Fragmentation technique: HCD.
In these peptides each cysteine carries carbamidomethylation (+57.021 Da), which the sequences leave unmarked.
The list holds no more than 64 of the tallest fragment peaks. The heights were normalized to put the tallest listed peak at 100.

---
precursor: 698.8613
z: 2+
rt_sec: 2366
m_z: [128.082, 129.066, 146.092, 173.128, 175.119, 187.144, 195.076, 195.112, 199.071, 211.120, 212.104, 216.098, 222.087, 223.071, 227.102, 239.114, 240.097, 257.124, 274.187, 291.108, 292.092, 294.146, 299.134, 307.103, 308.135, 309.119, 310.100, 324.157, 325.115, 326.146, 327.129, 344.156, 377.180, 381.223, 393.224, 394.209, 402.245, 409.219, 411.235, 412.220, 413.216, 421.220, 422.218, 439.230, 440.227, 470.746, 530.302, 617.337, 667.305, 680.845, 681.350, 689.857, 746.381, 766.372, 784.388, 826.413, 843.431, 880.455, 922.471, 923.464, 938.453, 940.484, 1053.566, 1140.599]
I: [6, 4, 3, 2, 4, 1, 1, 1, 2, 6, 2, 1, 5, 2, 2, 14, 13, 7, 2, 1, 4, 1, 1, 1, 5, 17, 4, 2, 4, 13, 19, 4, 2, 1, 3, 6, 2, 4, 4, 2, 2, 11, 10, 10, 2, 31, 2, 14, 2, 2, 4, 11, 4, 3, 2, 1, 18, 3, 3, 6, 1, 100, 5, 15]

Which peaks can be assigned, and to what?
175.119  y1
274.187  y2
402.245  y3
530.302  y4
617.337  y5
746.381  y6
843.431  y7
422.218  y7++
940.484  y8
470.746  y8++
1053.566  y9
1140.599  y10
257.124  b2
344.156  b3
826.413  y7-NH3
413.216  y7-H2O++
922.471  y8-H2O
923.464  y8-NH3
239.114  b2-H2O
240.097  b2-NH3
326.146  b3-H2O
327.129  b3-NH3
439.230  b4-H2O
689.857  p-H2O++
195.112  internal PP
216.098  internal QS
227.102  internal PE
324.157  internal PPE
667.305  internal PPESQQ

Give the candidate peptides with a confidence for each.
QQSLPPESQQVR
Est. probability: 0.99
Runners-up: none

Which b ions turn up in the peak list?
b2 and b3.

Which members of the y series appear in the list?
y1, y2, y3, y4, y5, y6, y7, y8, y9 and y10.

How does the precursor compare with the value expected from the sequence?
The calculated m/z is 698.8626, so the error is -1.9 ppm.

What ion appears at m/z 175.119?
The peak at m/z 175.119 is the ion y1, which here means the last residue (R), charge 1+.